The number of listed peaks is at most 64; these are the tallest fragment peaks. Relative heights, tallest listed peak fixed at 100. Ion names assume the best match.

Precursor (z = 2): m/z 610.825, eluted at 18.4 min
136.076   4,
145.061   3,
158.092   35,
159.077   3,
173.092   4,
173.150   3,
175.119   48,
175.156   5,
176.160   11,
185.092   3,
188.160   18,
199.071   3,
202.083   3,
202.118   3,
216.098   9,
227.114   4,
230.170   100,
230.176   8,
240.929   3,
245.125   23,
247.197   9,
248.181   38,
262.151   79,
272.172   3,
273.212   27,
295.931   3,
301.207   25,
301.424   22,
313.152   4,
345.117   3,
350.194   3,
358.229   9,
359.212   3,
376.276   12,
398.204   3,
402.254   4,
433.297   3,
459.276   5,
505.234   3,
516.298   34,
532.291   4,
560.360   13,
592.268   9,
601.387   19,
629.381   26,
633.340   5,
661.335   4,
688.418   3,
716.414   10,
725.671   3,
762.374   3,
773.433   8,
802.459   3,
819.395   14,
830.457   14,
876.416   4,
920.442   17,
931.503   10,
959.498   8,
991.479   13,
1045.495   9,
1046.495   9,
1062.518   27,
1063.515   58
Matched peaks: 175.119 is y1 | 262.151 is y2 | 505.234 is y5 | 592.268 is y6 | 762.374 is y8 | 819.395 is y9 | 920.442 is y10 | 301.207 is b1 | 402.254 is b2 | 459.276 is b3 | 516.298 is b4 | 629.381 is b5 | 716.414 is b6 | 773.433 is b7 | 830.457 is b8 | 959.498 is b9 | 158.092 is y1-NH3 | 245.125 is y2-NH3 | 273.212 is a1 | 601.387 is a5 | 688.418 is a6 | 802.459 is a8 | 931.503 is a9 | 145.061 is int(SG) | 159.077 is int(TG) | 202.083 is int(SGG) | 216.098 is int(TGG) | 230.170 is intact tag
Sequence: (tmt)-ATGGLSGGESR
Conf.: 0.99
Competing matches: none
Modified residues: a TMT 6/10/11-plex tag on the N-terminus
Molecular formula: C46[13C]4H86N15[15N]O19
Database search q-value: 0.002
Protein: Centromere protein V (Cenpv, Q9CXS4)
Protein positions: 20-30
Protein's organism: Mus musculus
Specificity: one end was not made by the enzyme

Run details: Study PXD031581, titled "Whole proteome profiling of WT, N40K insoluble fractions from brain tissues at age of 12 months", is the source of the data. The biological material was derived from Mus musculus. The sample: run type: fraction series; material: hippocampus; time: 12 months of age; extract: RIPA-insoluble fraction (8 M urea, 2% SDS); tmt mix: wild type and N40K transgenic; fraction: 29. Enzymatic digestion was performed using trypsin. The instrument was Q Exactive HF, and the fragmentation method was HCD.